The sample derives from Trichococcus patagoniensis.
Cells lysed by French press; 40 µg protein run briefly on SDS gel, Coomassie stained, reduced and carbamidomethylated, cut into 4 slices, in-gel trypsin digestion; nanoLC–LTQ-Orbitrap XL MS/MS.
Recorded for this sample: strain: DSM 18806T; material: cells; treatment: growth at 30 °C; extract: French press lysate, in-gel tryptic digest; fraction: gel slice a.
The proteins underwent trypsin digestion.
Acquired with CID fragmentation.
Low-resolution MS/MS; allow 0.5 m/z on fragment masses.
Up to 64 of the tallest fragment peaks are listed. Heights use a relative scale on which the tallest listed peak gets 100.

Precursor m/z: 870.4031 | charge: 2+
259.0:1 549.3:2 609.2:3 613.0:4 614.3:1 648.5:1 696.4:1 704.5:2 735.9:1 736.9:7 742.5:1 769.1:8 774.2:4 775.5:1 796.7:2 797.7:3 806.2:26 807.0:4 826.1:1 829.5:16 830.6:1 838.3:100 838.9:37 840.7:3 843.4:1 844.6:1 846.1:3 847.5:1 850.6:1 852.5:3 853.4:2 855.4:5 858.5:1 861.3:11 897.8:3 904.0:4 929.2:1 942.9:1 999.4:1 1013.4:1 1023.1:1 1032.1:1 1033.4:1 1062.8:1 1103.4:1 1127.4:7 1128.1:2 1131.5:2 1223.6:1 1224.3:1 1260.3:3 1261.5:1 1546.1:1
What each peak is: 609.2 y5; 1127.4 y10; 613.0 b5; 904.0 b8; 1260.3 b11; 769.1 b13 2+; 861.3 precursor-H2O 2+; 1261.5 b11 isotope
Proposed sequence: RHM[Oxidation]GDAGYKVEM[Oxidation]EGK (prob. 0.90)
Calculated mass: 1738.7767 Da; Precursor error: +8.6 ppm; Share of listed intensity explained: 14%; Backbone bonds with an ion: 5 of 14; Protein's organism: Trichococcus patagoniensis